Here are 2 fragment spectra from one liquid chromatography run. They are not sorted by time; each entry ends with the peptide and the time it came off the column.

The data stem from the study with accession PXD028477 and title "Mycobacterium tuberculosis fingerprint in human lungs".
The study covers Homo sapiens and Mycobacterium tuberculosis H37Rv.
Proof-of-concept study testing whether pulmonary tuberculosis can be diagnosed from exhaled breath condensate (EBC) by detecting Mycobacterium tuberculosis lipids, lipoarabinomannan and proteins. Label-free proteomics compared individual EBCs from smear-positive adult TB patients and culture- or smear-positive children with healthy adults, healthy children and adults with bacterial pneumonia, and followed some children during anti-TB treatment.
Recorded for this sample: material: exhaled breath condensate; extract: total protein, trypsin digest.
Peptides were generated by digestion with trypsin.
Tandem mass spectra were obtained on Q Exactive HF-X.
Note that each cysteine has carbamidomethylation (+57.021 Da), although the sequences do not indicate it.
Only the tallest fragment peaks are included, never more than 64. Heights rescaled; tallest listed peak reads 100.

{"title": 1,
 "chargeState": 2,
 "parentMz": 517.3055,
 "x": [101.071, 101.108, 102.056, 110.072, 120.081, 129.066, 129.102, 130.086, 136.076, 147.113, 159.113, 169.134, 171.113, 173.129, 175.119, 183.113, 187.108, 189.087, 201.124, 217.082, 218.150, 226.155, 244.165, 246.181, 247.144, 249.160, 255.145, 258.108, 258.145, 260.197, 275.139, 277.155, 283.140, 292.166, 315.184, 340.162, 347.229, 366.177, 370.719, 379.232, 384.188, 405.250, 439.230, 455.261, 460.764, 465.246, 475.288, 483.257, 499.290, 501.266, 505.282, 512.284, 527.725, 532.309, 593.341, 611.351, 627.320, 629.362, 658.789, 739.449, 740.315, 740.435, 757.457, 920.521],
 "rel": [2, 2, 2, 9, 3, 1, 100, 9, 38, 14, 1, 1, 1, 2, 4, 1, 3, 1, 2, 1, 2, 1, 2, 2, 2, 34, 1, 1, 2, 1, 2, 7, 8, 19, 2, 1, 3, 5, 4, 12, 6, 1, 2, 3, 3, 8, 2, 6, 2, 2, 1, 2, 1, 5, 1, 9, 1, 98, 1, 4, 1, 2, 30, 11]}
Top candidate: IYKPGQTVK (confidence 0.99)
Fragment ions: y1 147.113; y2 246.181; y3 347.229; y4 475.288; y5 532.309; y6 629.362; y6++ 315.184; y7 757.457; y7++ 379.232; y8 920.521; y8++ 460.764; b2 277.155; b3 405.250; y1-H2O 129.102; y1-NH3 130.086; y5-NH3++ 258.145; y6-H2O 611.351; y7-H2O 739.449; y7-NH3 740.435; y7-NH3++ 370.719; a2 249.160; internal-TV-CO 173.129; internal-TV-H2O 183.113; internal-TV 201.124; internal-KP 226.155; internal-PGQ 283.140; internal-YK 292.166; internal-PGQT 384.188; internal-PGQTV 483.257; imm Q 101.071; imm K 101.108; imm Y 136.076
Eluted at 18.4 min

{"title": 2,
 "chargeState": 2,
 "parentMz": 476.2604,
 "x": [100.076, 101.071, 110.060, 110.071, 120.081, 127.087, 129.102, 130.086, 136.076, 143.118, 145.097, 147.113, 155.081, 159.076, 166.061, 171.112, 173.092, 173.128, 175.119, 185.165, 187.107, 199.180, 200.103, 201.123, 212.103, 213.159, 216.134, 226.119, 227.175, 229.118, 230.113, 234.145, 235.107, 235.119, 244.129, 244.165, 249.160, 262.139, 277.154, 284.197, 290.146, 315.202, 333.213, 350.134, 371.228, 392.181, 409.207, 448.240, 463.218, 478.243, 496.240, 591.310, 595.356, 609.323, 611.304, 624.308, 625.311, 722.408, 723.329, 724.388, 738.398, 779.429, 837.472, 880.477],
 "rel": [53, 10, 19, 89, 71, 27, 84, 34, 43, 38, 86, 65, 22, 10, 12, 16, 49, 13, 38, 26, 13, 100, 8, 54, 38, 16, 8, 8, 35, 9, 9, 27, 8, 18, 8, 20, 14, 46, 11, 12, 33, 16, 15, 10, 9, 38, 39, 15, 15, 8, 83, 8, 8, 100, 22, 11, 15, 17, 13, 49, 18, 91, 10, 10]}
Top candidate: ATGILSFDK (confidence 0.99)
Fragment ions: y1 147.113; y2 262.139; y3 409.207; y4 496.240; y5 609.323; y6 722.408; y7 779.429; y8 880.477; b2 173.092; b3 230.113; y1-H2O 129.102; y1-NH3 130.086; y2-H2O 244.129; y3-NH3 392.181; y5-H2O 591.310; b2-H2O 155.081; b3-H2O 212.103; a2 145.097; internal-GI-CO 143.118; internal-TG 159.076; internal-GI 171.112; internal-LS-CO 173.128; internal-IL-CO 199.180; internal-LS 201.123; internal-IL 227.175; internal-SF 235.107; internal-GIL 284.197; internal-SFD 350.134; internal-GILS 371.228; internal-LSFD 463.218; imm F 120.081
Eluted at 37.1 min